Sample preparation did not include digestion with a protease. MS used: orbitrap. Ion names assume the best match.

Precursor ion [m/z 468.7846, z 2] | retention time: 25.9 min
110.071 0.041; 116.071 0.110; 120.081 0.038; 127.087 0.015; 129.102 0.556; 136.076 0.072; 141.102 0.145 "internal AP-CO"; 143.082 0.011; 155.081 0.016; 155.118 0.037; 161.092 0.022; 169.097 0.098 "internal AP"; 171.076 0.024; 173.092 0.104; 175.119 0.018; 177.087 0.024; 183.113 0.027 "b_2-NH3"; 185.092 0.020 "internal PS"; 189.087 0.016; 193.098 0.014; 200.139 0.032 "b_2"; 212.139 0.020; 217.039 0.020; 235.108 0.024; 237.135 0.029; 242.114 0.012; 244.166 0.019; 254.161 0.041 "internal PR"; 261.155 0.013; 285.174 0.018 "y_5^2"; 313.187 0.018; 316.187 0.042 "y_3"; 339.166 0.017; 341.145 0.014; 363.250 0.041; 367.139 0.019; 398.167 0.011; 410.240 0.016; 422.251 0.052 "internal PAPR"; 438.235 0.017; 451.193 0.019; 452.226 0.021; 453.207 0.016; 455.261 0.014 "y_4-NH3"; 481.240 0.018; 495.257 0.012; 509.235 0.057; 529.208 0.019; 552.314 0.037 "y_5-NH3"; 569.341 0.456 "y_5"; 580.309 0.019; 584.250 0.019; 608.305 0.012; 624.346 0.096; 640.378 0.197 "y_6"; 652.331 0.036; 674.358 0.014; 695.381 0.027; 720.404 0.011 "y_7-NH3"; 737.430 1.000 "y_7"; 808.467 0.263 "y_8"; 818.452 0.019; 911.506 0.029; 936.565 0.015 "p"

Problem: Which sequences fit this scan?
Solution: KAPAPRPSL
Confidence in the match: 99%

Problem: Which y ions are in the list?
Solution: y3, y5, y6, y7 and y8.

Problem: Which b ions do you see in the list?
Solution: b2.

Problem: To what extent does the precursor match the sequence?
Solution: The m/z should be 468.7849 in theory, so the error is -0.6 ppm.